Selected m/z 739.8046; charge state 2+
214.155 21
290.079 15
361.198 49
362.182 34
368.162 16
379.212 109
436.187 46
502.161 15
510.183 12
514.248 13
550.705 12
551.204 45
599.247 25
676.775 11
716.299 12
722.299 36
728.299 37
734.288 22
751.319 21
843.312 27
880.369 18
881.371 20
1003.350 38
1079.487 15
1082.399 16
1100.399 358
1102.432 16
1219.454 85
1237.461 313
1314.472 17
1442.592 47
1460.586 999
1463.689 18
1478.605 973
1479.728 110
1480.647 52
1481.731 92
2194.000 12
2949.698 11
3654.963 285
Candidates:
- QIHPC(+57.02)DEYC(+57.02)EK	80%
- QLHPC(+57.02)DEYC(+57.02)EK	15%
Precursor neutral mass: 1477.595 Da
Assigned peaks (first sequence):
214.155 21 a2
290.079 15 unknown
361.198 49 b3-H2O
362.182 34 b3-NH3
368.162 16 unknown
379.212 109 b3
436.187 46 y3
502.161 15 internal PC(+57.02)DE
510.183 12 unknown
514.248 13 unknown
550.705 12 y8(2+)
551.204 45 unknown
599.247 25 y4
676.775 11 unknown
716.299 12 unknown
722.299 36 unknown
728.299 37 y5
734.288 22 b6-NH3
751.319 21 b6
843.312 27 y6
880.369 18 b7
881.371 20 b7 M+1
1003.350 38 y7
1079.487 15 unknown
1082.399 16 y8-H2O
1100.399 358 y8
1102.432 16 unknown
1219.454 85 y9-H2O
1237.461 313 y9
1314.472 17 b10-H2O
1442.592 47 unknown
1460.586 999 unknown
1463.689 18 unknown
1478.605 973 prec
1479.728 110 unknown
1480.647 52 unknown
1481.731 92 unknown
2194.000 12 unknown
2949.698 11 unknown
3654.963 285 unknown

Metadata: Biological source: Adineta vaga. Experimental condition: material: whole animal soluble protein extract. The digestion used trypsin. Note that the instrument was timsTOF Pro.